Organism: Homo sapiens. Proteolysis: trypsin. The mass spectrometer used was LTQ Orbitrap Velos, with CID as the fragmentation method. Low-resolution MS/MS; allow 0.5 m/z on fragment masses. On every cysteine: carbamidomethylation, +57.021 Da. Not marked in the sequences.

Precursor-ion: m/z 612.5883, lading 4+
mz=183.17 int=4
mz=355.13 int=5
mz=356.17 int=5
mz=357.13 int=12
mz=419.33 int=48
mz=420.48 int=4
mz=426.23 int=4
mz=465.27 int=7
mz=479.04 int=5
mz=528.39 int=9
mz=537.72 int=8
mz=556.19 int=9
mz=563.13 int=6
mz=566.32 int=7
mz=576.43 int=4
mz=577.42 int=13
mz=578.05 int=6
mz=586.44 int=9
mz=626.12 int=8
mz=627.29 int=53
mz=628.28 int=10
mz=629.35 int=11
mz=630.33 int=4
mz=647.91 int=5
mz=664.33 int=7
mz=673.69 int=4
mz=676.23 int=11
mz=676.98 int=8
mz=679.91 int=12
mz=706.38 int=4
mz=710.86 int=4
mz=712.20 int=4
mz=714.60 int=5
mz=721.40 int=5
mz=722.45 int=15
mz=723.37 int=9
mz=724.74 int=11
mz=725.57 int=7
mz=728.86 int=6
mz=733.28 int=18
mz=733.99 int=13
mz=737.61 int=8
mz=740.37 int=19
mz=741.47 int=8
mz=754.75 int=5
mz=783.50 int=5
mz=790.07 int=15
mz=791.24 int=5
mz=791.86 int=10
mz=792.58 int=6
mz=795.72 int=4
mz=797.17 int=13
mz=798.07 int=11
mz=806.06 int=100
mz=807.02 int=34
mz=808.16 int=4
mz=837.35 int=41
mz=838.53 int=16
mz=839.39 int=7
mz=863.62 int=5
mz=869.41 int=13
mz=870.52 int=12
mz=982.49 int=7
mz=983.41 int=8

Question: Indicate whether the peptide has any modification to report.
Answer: Yes (a heavy SILAC label on R1, a heavy SILAC label on K10 and a heavy SILAC label on R21).

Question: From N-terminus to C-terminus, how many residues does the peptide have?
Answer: Length: 21 residues.

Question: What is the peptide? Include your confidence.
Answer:
1) R[Label:13C(6)15N(4)]QGLEQFINK[Label:13C(6)15N(2)]IAGHPLAQNER[Label:13C(6)15N(4)] (prob. 0.99)

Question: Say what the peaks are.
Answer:
- y4+, 556.19
- y5+, 627.29
- y6+, 740.37
- y7+, 837.35
- y7++, 419.33
- y12++, 676.23
- y13++, 733.28
- y14++, 790.07
- y15++, 863.62
- b4+, 465.27
- b6+, 722.45
- b7+, 869.41
- b8+, 982.49
- b13++, 737.61
- b14++, 806.06
- b14+++, 537.72
- b14-H2O++, 797.17
- a5+, 566.32
- y5+ iso1, 628.28
- y6+ iso1, 741.47
- y7+ iso1, 838.53

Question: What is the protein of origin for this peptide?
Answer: Sorting nexin-12 (SNX12, Q9UMY4), residues 120 to 140.

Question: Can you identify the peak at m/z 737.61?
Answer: Ion: b13++. m/z: 737.61. Corresponds to the first 13 residues (RQGLEQFINKIAG), charge 2+.